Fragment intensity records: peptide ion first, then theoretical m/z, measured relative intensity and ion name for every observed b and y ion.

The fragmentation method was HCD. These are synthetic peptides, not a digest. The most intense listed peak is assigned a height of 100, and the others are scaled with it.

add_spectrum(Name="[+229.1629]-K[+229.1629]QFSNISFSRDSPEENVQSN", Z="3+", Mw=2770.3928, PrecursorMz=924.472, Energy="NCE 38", data=[(133.061, 100, "y1"), (220.093, 63, "y2"), (294.218, 18, "b1++"), (348.151, 15, "y3"), (358.247, 33, "b2++"), (431.781, 32, "b3++"), (475.297, 31, "b4++"), (532.319, 99, "b5++"), (587.428, 28, "b1"), (588.861, 30, "b6++"), (632.377, 27, "b7++"), (705.911, 7, "b8++"), (715.487, 11, "b2"), (749.427, 7, "b9++"), (827.477, 5, "b10++"), (862.555, 5, "b3"), (884.991, 39, "b11++"), (928.507, 11, "b12++"), (949.587, 4, "b4"), (977.033, 1, "b13++"), (1041.555, 23, "b14++"), (1063.630, 12, "b5"), (1106.076, 41, "b15++"), (1163.097, 89, "b16++"), (1176.714, 5, "b6"), (1212.632, 9, "b17++"), (1263.746, 3, "b7"), (1276.661, 3, "b18++")])

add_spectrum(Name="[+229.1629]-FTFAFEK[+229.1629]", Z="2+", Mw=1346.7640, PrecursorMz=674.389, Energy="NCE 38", data=[(376.276, 100, "y1"), (377.239, 96, "b1"), (478.286, 71, "b2"), (505.318, 51, "y2"), (625.355, 61, "b3"), (652.387, 89, "y3"), (696.392, 81, "b4"), (723.424, 58, "y4"), (843.460, 31, "b5"), (870.492, 41, "y5"), (971.540, 53, "y6"), (972.503, 43, "b6")])

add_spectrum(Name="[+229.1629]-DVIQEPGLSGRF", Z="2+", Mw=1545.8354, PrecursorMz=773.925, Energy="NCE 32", data=[(166.086, 1, "y1"), (345.197, 35, "b1"), (379.209, 3, "y3"), (444.266, 31, "b2"), (466.241, 5, "y4"), (557.350, 30, "b3"), (579.325, 2, "y5"), (636.346, 2, "y6"), (685.408, 33, "b4"), (691.385, 26, "b11++"), (733.399, 100, "y7"), (814.451, 86, "b5"), (862.442, 13, "y8"), (911.504, 2, "b6"), (968.525, 11, "b7"), (990.500, 22, "y9"), (1081.609, 8, "b8"), (1103.584, 24, "y10"), (1168.641, 3, "b9"), (1202.653, 24, "y11"), (1225.663, 2, "b10")])

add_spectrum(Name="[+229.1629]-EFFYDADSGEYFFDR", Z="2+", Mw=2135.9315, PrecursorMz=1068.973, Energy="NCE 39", data=[(175.119, 96, "y1"), (290.146, 7, "y2"), (359.213, 100, "b1"), (437.214, 7, "y3"), (506.281, 49, "b2"), (584.283, 7, "y4"), (653.350, 32, "b3"), (747.346, 18, "y5"), (816.413, 9, "b4"), (876.389, 2, "y6"), (931.440, 27, "b5"), (933.410, 4, "y7"), (1002.477, 7, "b6"), (1020.442, 41, "y8"), (1117.504, 12, "b7"), (1135.469, 3, "y9"), (1204.536, 2, "b8"), (1206.506, 18, "y10"), (1261.557, 3, "b9"), (1321.533, 4, "y11"), (1390.600, 5, "b10"), (1484.596, 2, "y12")])

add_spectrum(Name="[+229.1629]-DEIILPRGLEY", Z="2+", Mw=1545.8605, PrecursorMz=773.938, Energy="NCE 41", data=[(182.081, 7, "y1"), (311.124, 1, "y2"), (345.197, 53, "b1"), (474.240, 97, "b2"), (533.827, 10, "b7++"), (562.337, 3, "b8++"), (587.324, 100, "b3"), (618.879, 2, "b9++"), (637.330, 2, "y5"), (683.401, 5, "b10++"), (700.408, 79, "b4"), (734.383, 20, "y6"), (813.492, 38, "b5"), (847.467, 8, "y7"), (960.551, 10, "y8"), (1073.635, 11, "y9"), (1202.678, 20, "y10")])